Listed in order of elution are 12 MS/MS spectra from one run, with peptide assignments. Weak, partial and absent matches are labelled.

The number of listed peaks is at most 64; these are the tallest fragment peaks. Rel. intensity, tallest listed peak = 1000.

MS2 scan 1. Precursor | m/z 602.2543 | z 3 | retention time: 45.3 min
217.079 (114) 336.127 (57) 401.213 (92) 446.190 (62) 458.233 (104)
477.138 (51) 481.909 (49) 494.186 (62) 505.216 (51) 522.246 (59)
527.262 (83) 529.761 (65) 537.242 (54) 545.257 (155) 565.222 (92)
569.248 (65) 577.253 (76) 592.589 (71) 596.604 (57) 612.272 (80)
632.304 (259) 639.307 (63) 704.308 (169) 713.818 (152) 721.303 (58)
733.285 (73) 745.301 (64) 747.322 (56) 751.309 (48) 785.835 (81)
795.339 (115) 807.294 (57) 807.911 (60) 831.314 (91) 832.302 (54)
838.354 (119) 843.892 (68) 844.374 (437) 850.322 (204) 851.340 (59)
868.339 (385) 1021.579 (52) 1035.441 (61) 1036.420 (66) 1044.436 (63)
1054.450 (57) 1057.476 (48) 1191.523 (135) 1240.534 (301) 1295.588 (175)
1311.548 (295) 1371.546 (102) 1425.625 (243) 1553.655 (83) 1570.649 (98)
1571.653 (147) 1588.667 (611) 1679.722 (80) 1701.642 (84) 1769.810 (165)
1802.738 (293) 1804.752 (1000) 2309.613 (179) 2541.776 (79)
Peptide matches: {"TDYNASVSVPDSSGPER and an aluminium ion in place of three protons (+23.958 Da), position not fixed by the fragments": "90%"}
Protein match: Heterogeneous nuclear ribonucleoprotein K (HNRNPK, P61978)
Species: Homo sapiens
Marked peaks: 217.079 b2, 401.213 y3, 458.233 y4, 494.186 b4, 527.262 y5-H2O, 545.257 y5, 565.222 b5, 577.253 y11(2+), 632.304 y6, 704.308 y14-H2O(2+), 785.835 y15-H2O(2+), 838.354 b8, 850.322 y8-H2O, 868.339 y8, 1036.420 y10-H2O, 1054.450 y10, 1240.534 y12, 1425.625 y14, 1570.649 y15-H2O, 1571.653 y15-NH3, 1588.667 y15, 1804.752 precursor

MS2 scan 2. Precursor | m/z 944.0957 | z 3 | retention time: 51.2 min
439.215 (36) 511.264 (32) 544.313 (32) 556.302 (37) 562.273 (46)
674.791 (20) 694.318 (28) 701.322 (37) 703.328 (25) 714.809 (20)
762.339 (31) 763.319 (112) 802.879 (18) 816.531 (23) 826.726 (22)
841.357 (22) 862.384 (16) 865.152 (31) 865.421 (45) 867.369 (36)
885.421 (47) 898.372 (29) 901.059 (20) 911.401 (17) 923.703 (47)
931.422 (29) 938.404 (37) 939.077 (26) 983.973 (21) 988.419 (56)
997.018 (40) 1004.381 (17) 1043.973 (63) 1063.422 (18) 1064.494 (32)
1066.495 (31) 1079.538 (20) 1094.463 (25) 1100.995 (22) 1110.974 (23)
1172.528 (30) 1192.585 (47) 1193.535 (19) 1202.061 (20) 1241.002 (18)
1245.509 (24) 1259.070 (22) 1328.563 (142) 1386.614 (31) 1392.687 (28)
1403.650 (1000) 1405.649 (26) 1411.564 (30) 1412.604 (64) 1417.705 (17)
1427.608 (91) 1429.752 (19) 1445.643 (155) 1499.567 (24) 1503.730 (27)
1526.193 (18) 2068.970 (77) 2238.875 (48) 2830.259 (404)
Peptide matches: no reliable match

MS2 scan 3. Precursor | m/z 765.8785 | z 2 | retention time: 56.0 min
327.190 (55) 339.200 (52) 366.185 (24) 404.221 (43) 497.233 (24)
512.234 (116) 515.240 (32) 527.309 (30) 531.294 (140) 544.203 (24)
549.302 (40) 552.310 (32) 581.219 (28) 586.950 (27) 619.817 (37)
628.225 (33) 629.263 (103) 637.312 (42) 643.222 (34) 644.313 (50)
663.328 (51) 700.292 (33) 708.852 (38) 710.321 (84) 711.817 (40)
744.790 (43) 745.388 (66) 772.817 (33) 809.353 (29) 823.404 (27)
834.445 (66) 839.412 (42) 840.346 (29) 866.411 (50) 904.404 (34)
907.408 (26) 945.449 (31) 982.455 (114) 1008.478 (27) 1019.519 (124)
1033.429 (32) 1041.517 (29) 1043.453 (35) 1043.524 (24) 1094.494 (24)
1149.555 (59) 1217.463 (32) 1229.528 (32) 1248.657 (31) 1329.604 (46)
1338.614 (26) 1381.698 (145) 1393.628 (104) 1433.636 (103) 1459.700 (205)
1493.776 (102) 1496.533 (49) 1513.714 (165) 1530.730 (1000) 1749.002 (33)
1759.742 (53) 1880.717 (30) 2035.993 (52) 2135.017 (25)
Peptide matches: no confident match

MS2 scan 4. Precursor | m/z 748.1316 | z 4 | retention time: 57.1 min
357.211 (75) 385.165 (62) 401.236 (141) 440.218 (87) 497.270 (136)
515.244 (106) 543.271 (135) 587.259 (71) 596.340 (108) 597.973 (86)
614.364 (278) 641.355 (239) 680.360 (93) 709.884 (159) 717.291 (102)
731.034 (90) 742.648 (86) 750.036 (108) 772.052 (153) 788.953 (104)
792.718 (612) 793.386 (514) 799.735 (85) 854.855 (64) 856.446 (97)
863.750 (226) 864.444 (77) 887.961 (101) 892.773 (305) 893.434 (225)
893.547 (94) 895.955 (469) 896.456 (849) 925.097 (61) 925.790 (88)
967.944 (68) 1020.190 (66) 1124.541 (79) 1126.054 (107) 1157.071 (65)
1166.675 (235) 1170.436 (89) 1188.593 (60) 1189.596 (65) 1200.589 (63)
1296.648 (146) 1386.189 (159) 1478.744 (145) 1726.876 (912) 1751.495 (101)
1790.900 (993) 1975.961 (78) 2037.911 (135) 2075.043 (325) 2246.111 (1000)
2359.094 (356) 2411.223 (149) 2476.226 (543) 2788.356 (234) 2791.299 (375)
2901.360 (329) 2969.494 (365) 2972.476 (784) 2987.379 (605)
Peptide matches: {"SLLSNVEGDNAVPM[Oxidation]QHN[Deamidated]NRPTQPLKGR": "60%", "SLLSNVEGDNAVP[Oxidation]MQHN[Deamidated]NRPTQPLKGR": "15%", "SLLSNVEGDNAVPM[Oxidation]QHNN[Deamidated]RPTQPLKGR": "10%"}
Protein match: Carbonic anhydrase 1 (CA1, P00915)
Species: Homo sapiens
Marked peaks, taking the likeliest candidate: 401.236 b4, 497.270 b5-H2O, 596.340 b6-H2O, 641.355 y11(2+), 709.884 y12(2+), 792.718 y21(3+), 863.750 y23(3+), 892.773 y24(3+), 895.955 y15(2+), 896.456 y15(2+) M+1, 1166.675 y10, 1188.593 y21(2+), 1296.648 b13, 1386.189 y25-H2O(2+), 1790.900 y15, 2075.043 y18, 2359.094 y21-NH3, 2411.223 y22-CH4SO

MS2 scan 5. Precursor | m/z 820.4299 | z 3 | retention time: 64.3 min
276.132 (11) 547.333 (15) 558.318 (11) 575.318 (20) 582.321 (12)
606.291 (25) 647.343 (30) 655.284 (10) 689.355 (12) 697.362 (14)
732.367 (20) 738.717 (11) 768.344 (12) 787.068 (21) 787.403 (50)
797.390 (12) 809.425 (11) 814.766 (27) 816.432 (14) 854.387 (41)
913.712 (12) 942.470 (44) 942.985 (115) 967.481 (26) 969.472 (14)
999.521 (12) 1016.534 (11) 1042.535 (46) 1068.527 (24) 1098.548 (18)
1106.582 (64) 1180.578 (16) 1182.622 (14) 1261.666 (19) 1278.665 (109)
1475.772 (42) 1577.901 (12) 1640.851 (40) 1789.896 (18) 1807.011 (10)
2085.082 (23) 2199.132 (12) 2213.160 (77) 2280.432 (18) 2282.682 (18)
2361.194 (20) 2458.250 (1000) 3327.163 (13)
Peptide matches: {"VFQSLPHENKPLTLSNYQTNK with an M+1 precursor": "90%"}
Modifications: none
Protein match: Cystatin-B (CSTB, P04080)
Species: Homo sapiens
Residues whose order the peaks leave open: F2-Q3, S4-L5, P6-H7, E8-K10, P11-L12, S15-K21
Marked peaks: 575.318 b5, 787.068 y20(3+), 787.403 y20(3+) M+1, 809.425 b7, 854.387 y7, 942.470 y16(2+), 967.481 y8, 1042.535 y18(2+), 1068.527 y9, 1278.665 y11, 2458.250 precursor

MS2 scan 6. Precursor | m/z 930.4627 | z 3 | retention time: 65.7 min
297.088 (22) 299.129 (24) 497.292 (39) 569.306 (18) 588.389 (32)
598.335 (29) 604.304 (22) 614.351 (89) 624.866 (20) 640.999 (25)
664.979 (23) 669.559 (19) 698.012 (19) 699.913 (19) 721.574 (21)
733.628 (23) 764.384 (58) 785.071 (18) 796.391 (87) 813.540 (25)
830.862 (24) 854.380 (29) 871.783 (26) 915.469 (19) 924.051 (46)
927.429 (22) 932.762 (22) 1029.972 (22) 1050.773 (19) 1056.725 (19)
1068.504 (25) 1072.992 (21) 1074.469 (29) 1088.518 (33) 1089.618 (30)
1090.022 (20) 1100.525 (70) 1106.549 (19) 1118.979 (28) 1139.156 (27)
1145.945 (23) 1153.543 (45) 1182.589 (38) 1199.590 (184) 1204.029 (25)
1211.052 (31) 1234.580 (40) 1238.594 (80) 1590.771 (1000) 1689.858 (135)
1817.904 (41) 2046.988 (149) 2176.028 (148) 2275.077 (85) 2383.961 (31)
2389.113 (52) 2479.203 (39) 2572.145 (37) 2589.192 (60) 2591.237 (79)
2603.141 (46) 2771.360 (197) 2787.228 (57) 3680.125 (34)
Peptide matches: {"SLLSNVEGDNAVPM[Oxidation]QHNNR[Methyl]PTQPLK": "25%"}
Marked peaks: 614.351 b6, 1088.518 y19(2+), 1100.525 b11, 1199.590 b12, 1238.594 y22(2+), 1590.771 y13, 1689.858 y14, 2046.988 y18, 2176.028 y19, 2275.077 y20, 2389.113 y21

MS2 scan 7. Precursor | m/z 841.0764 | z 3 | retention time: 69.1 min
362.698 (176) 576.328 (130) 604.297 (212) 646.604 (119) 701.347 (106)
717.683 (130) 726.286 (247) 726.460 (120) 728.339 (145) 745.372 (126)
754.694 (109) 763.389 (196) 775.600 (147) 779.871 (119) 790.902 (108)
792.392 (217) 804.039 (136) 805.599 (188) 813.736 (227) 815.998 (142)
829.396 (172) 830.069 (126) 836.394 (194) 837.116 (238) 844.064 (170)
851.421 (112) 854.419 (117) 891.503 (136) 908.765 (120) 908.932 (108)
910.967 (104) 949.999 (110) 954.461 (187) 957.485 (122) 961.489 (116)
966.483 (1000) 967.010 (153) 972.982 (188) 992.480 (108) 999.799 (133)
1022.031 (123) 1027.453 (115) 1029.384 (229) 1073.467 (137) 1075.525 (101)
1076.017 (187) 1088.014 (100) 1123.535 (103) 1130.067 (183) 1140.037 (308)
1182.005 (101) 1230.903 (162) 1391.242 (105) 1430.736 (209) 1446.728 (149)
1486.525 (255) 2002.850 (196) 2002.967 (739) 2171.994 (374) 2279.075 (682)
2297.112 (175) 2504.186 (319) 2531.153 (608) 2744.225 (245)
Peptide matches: not identified

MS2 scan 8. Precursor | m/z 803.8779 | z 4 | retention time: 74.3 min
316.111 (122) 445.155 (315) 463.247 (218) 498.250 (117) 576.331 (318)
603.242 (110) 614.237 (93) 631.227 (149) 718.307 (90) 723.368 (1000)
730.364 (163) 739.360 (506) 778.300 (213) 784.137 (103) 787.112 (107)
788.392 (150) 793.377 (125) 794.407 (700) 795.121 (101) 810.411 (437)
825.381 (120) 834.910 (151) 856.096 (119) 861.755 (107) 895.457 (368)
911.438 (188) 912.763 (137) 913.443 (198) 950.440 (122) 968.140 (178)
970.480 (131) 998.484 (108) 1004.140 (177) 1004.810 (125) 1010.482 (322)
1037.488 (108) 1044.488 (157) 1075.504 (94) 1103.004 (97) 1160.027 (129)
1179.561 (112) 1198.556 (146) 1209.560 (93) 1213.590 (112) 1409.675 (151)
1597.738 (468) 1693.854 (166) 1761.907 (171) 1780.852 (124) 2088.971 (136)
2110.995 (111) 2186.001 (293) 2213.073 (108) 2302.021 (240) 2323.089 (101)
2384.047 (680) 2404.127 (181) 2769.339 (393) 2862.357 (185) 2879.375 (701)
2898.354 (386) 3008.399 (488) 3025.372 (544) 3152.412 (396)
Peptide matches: {"DAEEWFHTKSAELNKEVSTN[Deamidated]TAM[Oxidation]IQTSK": "85%"}
Modifications: deamidation on N20 and oxidation on M23
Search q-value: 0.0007
Protein match: Keratin, type I cytoskeletal 13 (KRT13, P13646)
Species: Homo sapiens
Residues whose order the peaks leave open: D1-E3, H7-L13, N14-V17, S18-T19, Q25-K28
Marked peaks: 316.111 b3, 445.155 b4, 463.247 y4, 576.331 y5, 603.242 a5, 631.227 b5, 723.368 y6, 778.300 b6, 794.407 y7, 834.910 y15(2+), 895.457 y8, 1010.482 y9, 1198.556 y11, 2186.001 b19-NH3, 2879.375 y25-H2O, 3008.399 y26-H2O

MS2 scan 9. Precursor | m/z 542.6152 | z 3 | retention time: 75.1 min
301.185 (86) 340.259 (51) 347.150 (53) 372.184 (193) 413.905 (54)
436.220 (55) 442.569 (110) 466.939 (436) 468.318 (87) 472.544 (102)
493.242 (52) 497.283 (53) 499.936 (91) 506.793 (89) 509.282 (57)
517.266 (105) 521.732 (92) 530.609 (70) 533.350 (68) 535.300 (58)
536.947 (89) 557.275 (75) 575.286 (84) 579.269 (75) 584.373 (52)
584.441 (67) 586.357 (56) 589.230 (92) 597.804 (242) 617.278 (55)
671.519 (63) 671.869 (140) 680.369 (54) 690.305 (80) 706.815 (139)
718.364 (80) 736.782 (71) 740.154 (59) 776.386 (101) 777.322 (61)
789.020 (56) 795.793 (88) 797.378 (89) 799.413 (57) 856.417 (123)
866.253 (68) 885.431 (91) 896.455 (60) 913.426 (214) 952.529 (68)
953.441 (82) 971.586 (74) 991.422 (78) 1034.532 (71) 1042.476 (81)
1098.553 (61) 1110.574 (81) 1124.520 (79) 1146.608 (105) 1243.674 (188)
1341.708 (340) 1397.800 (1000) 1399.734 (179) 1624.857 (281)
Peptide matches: {"EVGPPLPQEAVPLQK, carrying an aluminium ion in place of three protons (+23.958 Da) at an undetermined site": "40%"}
Marked peaks: 517.266 y9(2+), 536.947 precursor-NH3(3+), 584.373 y5, 1042.476 b10, 1124.520 b11-NH3, 1146.608 y10

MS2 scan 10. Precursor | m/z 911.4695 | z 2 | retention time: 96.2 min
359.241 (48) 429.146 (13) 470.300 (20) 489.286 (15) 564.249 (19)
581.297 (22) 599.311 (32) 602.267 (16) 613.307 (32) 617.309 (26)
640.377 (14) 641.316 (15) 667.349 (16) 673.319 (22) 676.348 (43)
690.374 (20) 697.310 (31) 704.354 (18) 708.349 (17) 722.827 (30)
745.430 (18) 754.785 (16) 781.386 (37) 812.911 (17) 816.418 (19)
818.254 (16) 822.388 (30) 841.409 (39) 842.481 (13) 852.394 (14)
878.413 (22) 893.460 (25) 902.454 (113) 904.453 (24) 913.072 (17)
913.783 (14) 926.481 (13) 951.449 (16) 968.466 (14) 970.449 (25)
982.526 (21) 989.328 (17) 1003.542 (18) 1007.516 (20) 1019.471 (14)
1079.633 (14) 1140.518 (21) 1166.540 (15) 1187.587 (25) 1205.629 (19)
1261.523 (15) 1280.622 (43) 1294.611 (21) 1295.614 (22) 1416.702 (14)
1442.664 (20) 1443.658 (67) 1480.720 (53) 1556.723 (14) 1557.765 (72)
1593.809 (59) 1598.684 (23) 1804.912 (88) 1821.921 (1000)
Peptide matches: none found

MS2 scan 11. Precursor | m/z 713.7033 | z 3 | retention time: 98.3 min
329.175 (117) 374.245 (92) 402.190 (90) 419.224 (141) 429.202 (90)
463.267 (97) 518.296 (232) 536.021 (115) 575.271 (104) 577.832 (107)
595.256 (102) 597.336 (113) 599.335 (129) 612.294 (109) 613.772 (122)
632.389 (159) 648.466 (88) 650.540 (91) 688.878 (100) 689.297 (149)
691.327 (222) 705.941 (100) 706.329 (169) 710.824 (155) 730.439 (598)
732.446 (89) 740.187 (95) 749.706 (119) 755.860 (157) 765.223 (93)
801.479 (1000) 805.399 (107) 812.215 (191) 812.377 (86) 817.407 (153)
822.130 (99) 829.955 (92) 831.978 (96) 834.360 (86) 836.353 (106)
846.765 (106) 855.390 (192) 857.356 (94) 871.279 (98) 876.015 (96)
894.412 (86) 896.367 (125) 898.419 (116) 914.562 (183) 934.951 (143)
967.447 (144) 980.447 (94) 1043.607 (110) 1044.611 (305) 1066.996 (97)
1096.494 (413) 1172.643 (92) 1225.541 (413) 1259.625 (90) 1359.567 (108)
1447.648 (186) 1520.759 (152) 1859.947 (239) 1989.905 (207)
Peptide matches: {"YVNKDM[Oxidation]SIQ[Deamidated]ELAVLVSGQK": "90%"}
Modifications: oxidation on M6 and deamidation on Q9
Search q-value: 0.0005
Protein match: Periplakin (PPL, O60437)
Species: Homo sapiens
Residues whose order the peaks leave open: Y1-I8, V13-L14, S16-K19
Marked peaks: 419.224 y4, 518.296 y5, 577.832 y11-H2O(2+), 730.439 y7, 801.479 y8, 836.353 b7-H2O, 914.562 y9, 967.447 b8, 1043.607 y10, 1096.494 b9, 1172.643 y11, 1225.541 b10, 1859.947 y17-NH3

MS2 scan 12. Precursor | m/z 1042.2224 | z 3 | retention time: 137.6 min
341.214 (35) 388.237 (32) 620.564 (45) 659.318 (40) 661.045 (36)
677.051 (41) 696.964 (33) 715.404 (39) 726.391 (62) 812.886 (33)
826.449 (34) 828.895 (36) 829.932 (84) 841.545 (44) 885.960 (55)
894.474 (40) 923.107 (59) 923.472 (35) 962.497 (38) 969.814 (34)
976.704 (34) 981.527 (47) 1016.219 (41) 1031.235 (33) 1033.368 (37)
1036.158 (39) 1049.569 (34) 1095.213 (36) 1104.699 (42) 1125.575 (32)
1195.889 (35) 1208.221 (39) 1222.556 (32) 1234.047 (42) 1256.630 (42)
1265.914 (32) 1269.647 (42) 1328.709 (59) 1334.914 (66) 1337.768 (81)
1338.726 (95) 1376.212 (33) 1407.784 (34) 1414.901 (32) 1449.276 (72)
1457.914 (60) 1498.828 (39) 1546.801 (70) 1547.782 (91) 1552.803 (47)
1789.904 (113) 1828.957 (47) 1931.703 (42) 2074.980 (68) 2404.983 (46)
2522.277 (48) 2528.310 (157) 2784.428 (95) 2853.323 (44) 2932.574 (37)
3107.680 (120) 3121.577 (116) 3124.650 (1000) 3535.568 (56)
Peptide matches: {"NLLQQQTTTTSSKNLEPLFETYLSVLR": "75%"}
Marked peaks: 341.214 b3, 826.449 b7, 829.932 b15(2+), 885.960 b16-NH3(2+), 894.474 b16(2+), 1269.647 b22(2+), 1328.709 y23(2+), 1337.768 y11, 1449.276 y25(2+), 2528.310 y22, 2784.428 y24, 2932.574 b26-H2O

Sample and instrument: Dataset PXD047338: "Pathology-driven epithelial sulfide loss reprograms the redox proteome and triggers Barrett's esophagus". The analysed material came from Homo sapiens. The sample: material: esophageal biopsy. Digested with trypsin. Instrument: timsTOF Pro 2.